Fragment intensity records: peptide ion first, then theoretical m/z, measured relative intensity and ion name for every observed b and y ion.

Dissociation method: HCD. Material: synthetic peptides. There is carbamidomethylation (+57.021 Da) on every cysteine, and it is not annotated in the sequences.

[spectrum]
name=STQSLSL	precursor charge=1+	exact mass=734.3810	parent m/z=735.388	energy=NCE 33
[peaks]
189.087=18 <b2>
219.134=37 <y2>
317.146=32 <b3>
404.178=100 <b4>
517.262=15 <b5>
604.294=8 <b6>

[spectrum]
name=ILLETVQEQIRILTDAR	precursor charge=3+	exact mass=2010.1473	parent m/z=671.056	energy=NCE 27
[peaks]
227.175=31 <b2>
246.156=11 <y2>
340.259=5 <b3>
422.754=2 <y7^2+>
462.231=1 <y4>
469.302=2 <b4>
543.325=2 <y9^2+>
607.846=5 <y10^2+>
662.385=1 <b11^2+>
671.875=16 <y11^2+>
721.410=13 <y12^2+>
771.934=42 <y13^2+>
836.455=51 <y14^2+>
892.997=100 <y15^2+>
949.539=15 <y16^2+>

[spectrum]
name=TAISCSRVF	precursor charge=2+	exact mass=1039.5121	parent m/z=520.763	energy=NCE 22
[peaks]
166.086=27 <y1>
173.092=41 <b2>
265.155=5 <y2>
286.176=21 <b3>
373.208=9 <b4>
388.690=8 <b7^2+>
434.721=49 <y7^2+>
438.224=25 <b8^2+>
470.239=4 <y8^2+>
508.288=10 <y4>
668.318=23 <y5>
755.350=100 <y6>
776.372=9 <b7>
868.435=52 <y7>
875.440=19 <b8>
939.472=3 <y8>

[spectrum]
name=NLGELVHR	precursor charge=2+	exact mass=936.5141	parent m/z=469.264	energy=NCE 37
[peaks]
175.119=26 <y1>
228.134=16 <b2>
285.156=3 <b3>
312.178=16 <y2>
355.701=3 <y6^2+>
411.246=17 <y3>
412.243=3 <y7^2+>
414.198=1 <b4>
524.330=26 <y4>
653.373=14 <y5>
710.394=100 <y6>
823.478=4 <y7>

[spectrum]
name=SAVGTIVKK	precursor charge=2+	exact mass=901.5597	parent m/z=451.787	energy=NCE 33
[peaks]
147.113=13 <y1>
159.076=49 <b2>
258.145=11 <b3>
275.208=27 <y2>
294.708=2 <y5^2+>
315.166=1 <b4>
323.218=4 <y6^2+>
372.753=22 <y7^2+>
374.276=16 <y3>
408.271=5 <y8^2+>
416.214=1 <b5>
487.360=9 <y4>
588.408=14 <y5>
645.429=100 <y6>
744.498=54 <y7>
815.535=4 <y8>

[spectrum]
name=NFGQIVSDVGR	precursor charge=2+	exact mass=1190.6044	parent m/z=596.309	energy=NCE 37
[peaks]
175.119=18 <y1>
232.140=12 <y2>
262.119=59 <b2>
319.140=21 <b3>
331.209=100 <y3>
373.214=4 <y7^2+>
446.236=13 <y4>
447.199=9 <b4>
533.268=54 <y5>
560.283=2 <b5>
632.336=88 <y6>
745.420=61 <y7>
873.479=16 <y8>
930.500=86 <y9>